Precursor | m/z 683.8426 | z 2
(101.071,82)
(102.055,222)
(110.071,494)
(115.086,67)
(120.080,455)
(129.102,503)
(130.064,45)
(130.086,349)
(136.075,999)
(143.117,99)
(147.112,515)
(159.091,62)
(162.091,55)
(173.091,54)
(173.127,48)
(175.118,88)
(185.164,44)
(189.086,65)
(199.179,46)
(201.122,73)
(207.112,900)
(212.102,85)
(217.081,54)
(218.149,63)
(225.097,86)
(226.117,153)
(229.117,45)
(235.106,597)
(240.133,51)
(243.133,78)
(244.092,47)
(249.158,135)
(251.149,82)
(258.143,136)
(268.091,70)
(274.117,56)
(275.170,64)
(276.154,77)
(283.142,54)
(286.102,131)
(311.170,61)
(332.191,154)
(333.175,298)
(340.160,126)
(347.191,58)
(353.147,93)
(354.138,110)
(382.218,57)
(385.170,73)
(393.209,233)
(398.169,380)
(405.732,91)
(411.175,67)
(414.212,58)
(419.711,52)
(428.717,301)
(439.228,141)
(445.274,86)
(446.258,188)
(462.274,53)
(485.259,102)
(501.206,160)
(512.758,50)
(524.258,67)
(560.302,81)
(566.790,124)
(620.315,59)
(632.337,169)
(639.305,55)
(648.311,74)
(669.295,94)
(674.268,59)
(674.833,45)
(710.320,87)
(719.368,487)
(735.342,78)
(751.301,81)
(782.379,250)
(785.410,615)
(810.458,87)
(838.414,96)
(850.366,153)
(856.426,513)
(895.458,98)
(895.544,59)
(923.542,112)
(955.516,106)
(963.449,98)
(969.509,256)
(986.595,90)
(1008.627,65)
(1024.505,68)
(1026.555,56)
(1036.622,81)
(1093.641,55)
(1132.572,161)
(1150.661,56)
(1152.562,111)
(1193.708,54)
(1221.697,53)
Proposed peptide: SFYLHSWLGEK (confident)
Modified residues: none; Elemental formula: C66H91N15O17; Calculated monoisotopic mass: 1365.6717 Da; Mass error: -0.8 ppm; Intensity explained: 60%; Backbone bonds with an ion: 9 of 10; Protein's organism: Sparus aurata
Peak identities: 102.06 is imm(E) | 110.07 is imm(H) | 120.08 is imm(F) | 129.10 is y1-H2O | 130.09 is y1-NH3 | 136.08 is imm(Y) | 147.11 is y1 | 159.09 is imm(W) | 207.11 is a2 | 225.10 is internal HS | 235.11 is b2 | 251.15 is internal LH | 258.14 is y2-H2O | 274.12 is internal SW | 276.15 is y2 | 333.18 is y3 | 398.17 is b3 | 411.18 is internal HSW | 414.21 is internal YLH | 419.71 is y7-H2O++ | 428.72 is y7++ | 446.26 is y4 | 485.26 is y8++ | 524.26 is internal LHSW | 566.79 is y9++ | 620.32 is a5 | 632.34 is y5 | 648.31 is b5 | 674.83 is precursor-H2O++ | 719.37 is y6 | 735.34 is b6 | 838.41 is y7-H2O | 856.43 is y7 | 969.51 is y8 | 1132.57 is y9

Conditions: This one is from Sparus aurata. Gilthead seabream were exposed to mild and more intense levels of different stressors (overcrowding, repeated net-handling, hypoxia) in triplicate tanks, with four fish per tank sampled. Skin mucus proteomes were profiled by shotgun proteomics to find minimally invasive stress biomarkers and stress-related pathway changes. enzyme=trypsin. The spectra were recorded on Q Exactive.